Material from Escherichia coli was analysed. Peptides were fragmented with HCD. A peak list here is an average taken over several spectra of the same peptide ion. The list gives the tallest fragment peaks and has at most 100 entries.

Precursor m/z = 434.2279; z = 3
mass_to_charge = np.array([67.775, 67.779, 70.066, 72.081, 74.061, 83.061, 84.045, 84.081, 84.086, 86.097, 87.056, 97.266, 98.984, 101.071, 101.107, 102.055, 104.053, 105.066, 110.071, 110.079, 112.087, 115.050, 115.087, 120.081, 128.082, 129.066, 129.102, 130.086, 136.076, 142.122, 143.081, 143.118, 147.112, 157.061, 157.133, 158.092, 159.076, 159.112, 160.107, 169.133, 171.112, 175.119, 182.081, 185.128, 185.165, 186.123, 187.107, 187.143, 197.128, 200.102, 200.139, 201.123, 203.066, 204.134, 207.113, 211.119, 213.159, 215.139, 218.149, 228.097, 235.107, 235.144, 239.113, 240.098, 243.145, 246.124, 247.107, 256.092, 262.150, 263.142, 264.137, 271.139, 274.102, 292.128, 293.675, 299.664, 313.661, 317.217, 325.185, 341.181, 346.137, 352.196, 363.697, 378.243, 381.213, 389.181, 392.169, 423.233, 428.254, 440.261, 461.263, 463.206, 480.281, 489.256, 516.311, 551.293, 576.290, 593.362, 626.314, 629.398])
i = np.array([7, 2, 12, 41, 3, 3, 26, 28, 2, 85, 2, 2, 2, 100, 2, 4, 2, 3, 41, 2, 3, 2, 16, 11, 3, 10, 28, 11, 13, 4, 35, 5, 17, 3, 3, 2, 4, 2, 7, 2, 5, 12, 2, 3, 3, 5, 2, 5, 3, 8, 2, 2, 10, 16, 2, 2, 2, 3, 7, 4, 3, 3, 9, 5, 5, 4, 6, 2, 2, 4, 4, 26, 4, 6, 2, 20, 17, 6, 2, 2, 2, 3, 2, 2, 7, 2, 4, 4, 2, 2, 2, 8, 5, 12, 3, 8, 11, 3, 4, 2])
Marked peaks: 175.119: y1 +R; 392.169: y3 +GC[Carbamidomethyl]; 463.206: y4 +A; 576.290: y5 +L; 489.256: b4; 626.314: b5 +H; 313.661: b5++; 158.092: y1-NH3; 461.263: a4; 72.081: Imm-V; 84.045: Imm-Q-NH3; 86.097: Imm-L/I; 101.071: Imm-Q; 110.071: Imm-H; 112.087: Imm-R-NH3; 120.081: Imm-F
Potential peptides:
1) RQGFHVLAGC[Carbamidomethyl]R (confidence 0.99)
Modifications: carbamidomethylation on C10
Intensity explained: 44%
Bonds covered: 6 of 10
From protein: Uncharacterized oxidoreductase YbbO (ybbO, P0AFP4)
Position in protein: 37-47